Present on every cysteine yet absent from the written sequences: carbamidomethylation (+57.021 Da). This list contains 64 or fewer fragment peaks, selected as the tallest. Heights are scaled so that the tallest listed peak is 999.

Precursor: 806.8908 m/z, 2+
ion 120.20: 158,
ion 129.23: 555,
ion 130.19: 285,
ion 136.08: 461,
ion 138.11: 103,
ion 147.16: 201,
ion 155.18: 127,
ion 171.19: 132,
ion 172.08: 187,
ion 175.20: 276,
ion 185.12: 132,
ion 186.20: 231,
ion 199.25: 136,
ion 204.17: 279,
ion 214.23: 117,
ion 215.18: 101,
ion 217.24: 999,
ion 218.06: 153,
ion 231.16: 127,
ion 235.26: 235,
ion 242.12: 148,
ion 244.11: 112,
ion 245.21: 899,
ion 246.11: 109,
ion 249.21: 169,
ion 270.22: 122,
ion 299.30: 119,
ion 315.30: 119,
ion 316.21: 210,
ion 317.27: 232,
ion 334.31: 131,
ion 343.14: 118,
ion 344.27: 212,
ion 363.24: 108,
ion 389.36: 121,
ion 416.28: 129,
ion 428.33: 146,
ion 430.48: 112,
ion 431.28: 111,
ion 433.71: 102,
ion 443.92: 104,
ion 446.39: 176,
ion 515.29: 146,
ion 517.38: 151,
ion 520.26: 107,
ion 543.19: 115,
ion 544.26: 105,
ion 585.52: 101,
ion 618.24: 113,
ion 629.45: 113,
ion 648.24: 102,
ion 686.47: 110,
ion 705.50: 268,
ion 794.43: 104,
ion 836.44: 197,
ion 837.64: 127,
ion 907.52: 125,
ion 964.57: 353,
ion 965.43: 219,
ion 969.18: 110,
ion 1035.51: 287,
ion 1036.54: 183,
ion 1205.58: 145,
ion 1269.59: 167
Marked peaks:
129.23  y1-H2O+
147.16  y1+
186.20  y2-H2O+
204.17  y2+
217.24  a2+
245.21  b2+
299.30  y3-H2O+
316.21  a3+
317.27  y3+
344.27  b3+
428.33  y4-H2O+
431.28  b4+
446.39  y4+
517.38  y5+
705.50  y7+
836.44  y8+
837.64  y8+ isotope
907.52  y9+
964.57  y10+
965.43  y10+ isotope
1035.51  y11+
1036.54  y11+ isotope
1269.59  y13+
Sequence: MLVSM(ox)AGAMSTAEIGK
Confidence in the match: high, 99%
PTMs: oxidation on M5 | Formula: C66H117N17O23S3 | Error: +0.0 ppm | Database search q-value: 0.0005 | Neutral mass: 1611.767 Da

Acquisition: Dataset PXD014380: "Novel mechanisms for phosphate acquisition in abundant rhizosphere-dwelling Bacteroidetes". Species of origin: Flavobacterium sp. 316. Sample conditions: strain: DSM2064 (UW101); treatment: phosphate replete; dose: 1.4 mM KH2PO4; medium: Minimal A medium with glucose. Proteolysis: trypsin. Source instrument: Orbitrap Fusion ETD. MS2 resolution: low (0.5 m/z tolerance).